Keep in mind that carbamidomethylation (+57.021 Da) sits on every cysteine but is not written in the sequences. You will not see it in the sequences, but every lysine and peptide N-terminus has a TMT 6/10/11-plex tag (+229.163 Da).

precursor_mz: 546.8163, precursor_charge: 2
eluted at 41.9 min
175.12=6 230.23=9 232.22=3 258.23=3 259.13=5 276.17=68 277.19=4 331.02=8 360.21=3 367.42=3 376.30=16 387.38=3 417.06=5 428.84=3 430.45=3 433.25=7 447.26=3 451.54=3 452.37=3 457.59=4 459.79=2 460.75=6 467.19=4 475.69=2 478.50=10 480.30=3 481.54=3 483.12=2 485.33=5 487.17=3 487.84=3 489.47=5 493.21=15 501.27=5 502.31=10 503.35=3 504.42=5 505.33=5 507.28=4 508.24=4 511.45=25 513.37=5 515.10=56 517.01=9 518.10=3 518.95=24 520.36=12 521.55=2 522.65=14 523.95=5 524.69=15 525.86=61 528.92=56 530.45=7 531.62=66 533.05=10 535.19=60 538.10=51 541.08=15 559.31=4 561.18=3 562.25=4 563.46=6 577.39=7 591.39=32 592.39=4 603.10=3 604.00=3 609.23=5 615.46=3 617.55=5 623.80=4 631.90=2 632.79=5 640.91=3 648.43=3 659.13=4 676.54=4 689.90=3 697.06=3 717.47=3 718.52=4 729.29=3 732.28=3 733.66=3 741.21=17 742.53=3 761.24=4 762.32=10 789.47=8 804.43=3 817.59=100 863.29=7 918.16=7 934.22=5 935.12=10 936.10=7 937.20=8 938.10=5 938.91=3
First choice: TFLPETR
Estimated confidence: favoured, 80%
Other contenders: something else (outside chance, 20%)
Observed mass: 1091.618 Da
Peak labels: y(1) 175.12; y(2)-H2O 258.23; y(2) 276.17; b(2) 478.50; y(4) 502.31; y(4) M+1 503.35; precursor-H2O++ 538.10; a(3) 563.46; b(3) 591.39; b(3) M+1 592.39; y(5) 615.46; y(6) 762.32; b(5) 817.59

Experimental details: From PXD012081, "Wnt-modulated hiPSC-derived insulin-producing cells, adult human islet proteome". Species sampled: Homo sapiens. Experimental condition: run type: fraction series; material: hiPSC-derived pancreatic endocrine cells and adult pancreatic islets (mixed in TMT pool); extract: basic pH reversed-phase peptide fraction. The protease here was trypsin. Recorded with CID fragmentation (instrument: Orbitrap Fusion). Fragment masses are of low resolution, good to about 0.5 m/z.